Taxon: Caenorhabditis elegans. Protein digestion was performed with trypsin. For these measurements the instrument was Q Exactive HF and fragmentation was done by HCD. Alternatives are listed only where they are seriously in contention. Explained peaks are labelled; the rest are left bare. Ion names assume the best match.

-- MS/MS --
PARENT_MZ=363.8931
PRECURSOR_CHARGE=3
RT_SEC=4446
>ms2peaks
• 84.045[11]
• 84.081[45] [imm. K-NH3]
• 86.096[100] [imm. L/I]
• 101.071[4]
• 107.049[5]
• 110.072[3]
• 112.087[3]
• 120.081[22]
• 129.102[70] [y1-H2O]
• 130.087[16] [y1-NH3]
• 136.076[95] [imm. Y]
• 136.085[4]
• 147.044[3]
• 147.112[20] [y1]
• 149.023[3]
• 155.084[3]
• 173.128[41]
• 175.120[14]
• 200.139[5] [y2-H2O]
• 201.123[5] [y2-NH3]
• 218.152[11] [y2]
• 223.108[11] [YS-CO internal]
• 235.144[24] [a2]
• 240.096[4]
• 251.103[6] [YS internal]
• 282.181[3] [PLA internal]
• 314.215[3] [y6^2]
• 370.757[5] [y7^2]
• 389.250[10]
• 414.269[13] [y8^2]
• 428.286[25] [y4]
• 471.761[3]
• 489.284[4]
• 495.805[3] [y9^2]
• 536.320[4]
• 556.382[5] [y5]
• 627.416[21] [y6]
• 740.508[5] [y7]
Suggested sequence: VYSLAKPLAK (confident)
Modifications: none; Chemical formula: C52H88N12O13; Theoretical neutral mass: 1088.6594 Da; Share of listed intensity explained: 78%; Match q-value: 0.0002